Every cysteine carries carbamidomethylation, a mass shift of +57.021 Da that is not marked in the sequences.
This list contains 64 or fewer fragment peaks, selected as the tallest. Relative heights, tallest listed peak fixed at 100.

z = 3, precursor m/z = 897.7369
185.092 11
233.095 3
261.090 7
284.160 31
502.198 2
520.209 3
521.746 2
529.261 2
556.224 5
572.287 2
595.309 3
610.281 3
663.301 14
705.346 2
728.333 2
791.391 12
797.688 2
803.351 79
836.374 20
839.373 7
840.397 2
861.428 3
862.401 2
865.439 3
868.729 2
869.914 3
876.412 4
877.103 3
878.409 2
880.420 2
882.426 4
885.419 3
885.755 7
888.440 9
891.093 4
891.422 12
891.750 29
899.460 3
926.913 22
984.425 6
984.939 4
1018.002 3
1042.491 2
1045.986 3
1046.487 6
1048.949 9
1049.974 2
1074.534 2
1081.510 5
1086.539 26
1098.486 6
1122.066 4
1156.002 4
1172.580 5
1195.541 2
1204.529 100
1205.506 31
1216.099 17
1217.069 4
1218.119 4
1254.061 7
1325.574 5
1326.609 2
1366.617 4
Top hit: SPVPDVEDPATEEPGESFCDKVMR
Assignment confidence: 90%
Mods: only the fixed ones
Molecular formula: C113H175N29O43S2
Matched intensity: 56%
Backbone bonds with an ion: 10 of 23
Measured neutral mass: 2690.189 Da
Order not fixed by the main ion series: P9-E13, P14-E16, S17-R24
Annotation: 185.09 b2, 284.16 b3, 521.75 y8^2+, 556.22 internal-PDVED, 595.31 b6, 663.30 y11^2+, 803.35 y21^3+, 836.37 y22^3+, 839.37 b8, 868.73 y23^3+, 926.91 y16^2+, 984.43 y17^2+, 1042.49 y8, 1048.95 y18^2+, 1098.49 y19^2+, 1156.00 y20^2+, 1204.53 y21^2+, 1254.06 y22^2+, 1366.62 b13

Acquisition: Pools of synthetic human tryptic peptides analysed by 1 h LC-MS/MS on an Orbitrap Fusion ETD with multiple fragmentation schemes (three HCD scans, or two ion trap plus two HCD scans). Conditions of this sample: run type: standard. Fragmentation technique: HCD. Material: synthetic peptides.